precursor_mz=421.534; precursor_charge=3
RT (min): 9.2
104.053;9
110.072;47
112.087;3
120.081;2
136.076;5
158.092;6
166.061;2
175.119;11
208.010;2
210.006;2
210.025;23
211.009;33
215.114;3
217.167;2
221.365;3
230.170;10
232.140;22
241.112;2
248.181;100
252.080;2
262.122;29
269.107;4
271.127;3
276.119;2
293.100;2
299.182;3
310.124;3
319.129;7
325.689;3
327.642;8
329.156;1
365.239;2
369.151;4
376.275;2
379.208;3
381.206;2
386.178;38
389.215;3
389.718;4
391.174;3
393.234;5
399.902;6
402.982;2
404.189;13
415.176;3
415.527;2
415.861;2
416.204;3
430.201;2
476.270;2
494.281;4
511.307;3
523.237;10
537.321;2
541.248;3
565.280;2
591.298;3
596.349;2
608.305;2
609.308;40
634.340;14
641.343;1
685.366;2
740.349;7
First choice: no peptide assigned
Neutral mass: 1261.580 Da

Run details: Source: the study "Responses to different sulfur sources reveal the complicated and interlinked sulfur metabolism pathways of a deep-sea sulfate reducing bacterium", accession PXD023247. Organism: Oceanidesulfovibrio marinus. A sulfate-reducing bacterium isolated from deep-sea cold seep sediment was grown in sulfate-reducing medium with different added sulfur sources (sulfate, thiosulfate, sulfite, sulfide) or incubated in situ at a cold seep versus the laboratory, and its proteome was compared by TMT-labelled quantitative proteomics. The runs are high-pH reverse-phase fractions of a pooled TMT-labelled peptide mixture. Sample details: run type: fraction series; strain: CS1; material: cells. Proteins were cut into peptides with trypsin. Measured on Q Exactive Plus (HCD).